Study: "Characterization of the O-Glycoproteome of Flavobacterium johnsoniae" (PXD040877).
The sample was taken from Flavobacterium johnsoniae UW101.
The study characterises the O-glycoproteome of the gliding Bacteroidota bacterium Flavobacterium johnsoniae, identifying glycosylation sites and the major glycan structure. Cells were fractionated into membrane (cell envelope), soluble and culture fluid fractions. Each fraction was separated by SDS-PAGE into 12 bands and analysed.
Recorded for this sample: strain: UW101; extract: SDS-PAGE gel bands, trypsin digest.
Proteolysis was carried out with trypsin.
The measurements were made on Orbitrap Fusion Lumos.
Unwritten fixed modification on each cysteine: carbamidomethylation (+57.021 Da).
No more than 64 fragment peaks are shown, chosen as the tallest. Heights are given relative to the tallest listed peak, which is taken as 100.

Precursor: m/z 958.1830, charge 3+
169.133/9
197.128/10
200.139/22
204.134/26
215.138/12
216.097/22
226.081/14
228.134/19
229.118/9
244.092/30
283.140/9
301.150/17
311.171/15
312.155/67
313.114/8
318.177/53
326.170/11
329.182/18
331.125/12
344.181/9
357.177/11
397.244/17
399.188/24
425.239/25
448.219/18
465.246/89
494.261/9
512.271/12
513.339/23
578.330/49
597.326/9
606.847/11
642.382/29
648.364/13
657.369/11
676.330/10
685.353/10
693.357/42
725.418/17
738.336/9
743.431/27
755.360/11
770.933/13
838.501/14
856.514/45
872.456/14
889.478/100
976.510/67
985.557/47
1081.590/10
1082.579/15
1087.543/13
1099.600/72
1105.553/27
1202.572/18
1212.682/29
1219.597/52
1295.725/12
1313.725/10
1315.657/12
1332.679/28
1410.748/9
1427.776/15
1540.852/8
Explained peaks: int(PV-CO) (169.133); int(PV) (197.128); int(NL-CO) (200.139); y2 (204.134); int(TI) (215.138); int(TN) (216.097); int(EN-H2O) (226.081); int(NL) (228.134); int(DI) (229.118); int(EN) (244.092); y3-NH3 (301.150); int(NLT-H2O) (311.171); int(PVD) (312.155); int(NES-H2O) (313.114); y3 (318.177); int(LET-H2O) (326.170); int(NLT) (329.182); int(NES) (331.125); int(LET) (344.181); int(IEN) (357.177); int(SPVD) (399.188); int(PVDI) (425.239); y4-NH3 (448.219); y4 (465.246); b5 (513.339); y5 (578.330); b11 2+ (606.847); b6 (642.382); b12-H2O 2+ (648.364); b12 2+ (657.369); y6-NH3 (676.330); y6 (693.357); b7-H2O (725.418); b7 (743.431); b14 2+ (770.933); b8-H2O (838.501); b8 (856.514); y8-NH3 (872.456); y8 (889.478); y9 (976.510); b9 (985.557); b10-H2O (1081.590); b10-NH3 (1082.579); y10-H2O (1087.543); b10 (1099.600); y10 (1105.553); y11-NH3 (1202.572); b11 (1212.682); y11 (1219.597); b12-H2O (1295.725); b12 (1313.725); y12-NH3 (1315.657); y12 (1332.679); b13-NH3 (1410.748); b13 (1427.776); b14 (1540.852)
Possible peptides: {"KLSALETIENLTNLLNESPVDIFNGK": "near certain"}
PTMs: none
Error: +1.5 ppm
Matched intensity: 94%
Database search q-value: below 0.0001
Protein: Hypothetical lipoprotein (Fjoh_1698, A5FJ83)
Location: 84-109
Taxon: Flavobacterium johnsoniae